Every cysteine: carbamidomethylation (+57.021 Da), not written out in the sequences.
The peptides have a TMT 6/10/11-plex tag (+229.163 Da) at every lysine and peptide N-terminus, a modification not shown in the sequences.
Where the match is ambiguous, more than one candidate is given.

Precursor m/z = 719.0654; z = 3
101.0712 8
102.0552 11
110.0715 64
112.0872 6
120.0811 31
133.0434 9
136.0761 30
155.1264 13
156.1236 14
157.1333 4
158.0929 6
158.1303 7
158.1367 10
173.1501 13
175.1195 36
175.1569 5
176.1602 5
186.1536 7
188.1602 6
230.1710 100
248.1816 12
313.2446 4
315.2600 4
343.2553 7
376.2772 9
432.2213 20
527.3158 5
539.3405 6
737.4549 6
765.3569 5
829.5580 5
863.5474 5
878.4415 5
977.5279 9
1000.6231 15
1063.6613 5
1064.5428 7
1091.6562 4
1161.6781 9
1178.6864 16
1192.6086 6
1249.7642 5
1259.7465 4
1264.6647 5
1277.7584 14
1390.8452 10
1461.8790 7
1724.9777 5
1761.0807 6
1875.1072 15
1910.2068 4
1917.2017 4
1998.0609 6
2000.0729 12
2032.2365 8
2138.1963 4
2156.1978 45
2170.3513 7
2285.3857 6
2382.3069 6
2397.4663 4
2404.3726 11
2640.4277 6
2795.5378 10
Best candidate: SARPLHSLSVLAFDQER (almost certain)
PTMs: only the fixed ones
Molecular formula: C92[13C]4H156N27[15N]O28
Theoretical neutral mass: 2154.1748 Da
Explained intensity: 51%
From protein: Coiled-coil and C2 domain-containing protein 1A (CC2D1A, Q6P1N0)
Protein positions: 841-857
Residues the ladder does not order: S1-H6, S7-L8, F13-D14, Q15-E16
Assignments: 101.0712 = immonium Q, 102.0552 = immonium E, 110.0715 = immonium H, 112.0872 = immonium R-NH3, 120.0811 = immonium F, 158.0929 = y_1-NH3, 175.1195 = y_1, 230.1710 = cleaved tag, 432.2213 = y_3, 527.3158 = b_3-NH3, 737.4549 = b_5-NH3, 765.3569 = y_6, 878.4415 = y_7, 1063.6613 = a_8, 1064.5428 = y_9, 1091.6562 = b_8, 1178.6864 = b_9, 1249.7642 = a_10, 1259.7465 = b_10-H2O, 1264.6647 = y_11, 1277.7584 = b_10, 1390.8452 = b_11, 1461.8790 = b_12

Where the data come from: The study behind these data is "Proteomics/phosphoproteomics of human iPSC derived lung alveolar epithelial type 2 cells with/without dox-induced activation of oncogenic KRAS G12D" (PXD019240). The sample material stems from Homo sapiens. Experimental condition: strain: iPSC line with NKX2-1 GFP and SFTPC tdTomato reporters; material: iPSC-derived alveolar epithelial type 2 cells; genotype: doxycycline-inducible KRAS G12D in AAVS1; extract: whole proteome; tmt mix: doxycycline vs vehicle. Proteolysis was carried out with trypsin. The measurements were made on Q Exactive HF-X. Fragment peaks have been charge-reduced to 1+ wherever their charge could be determined.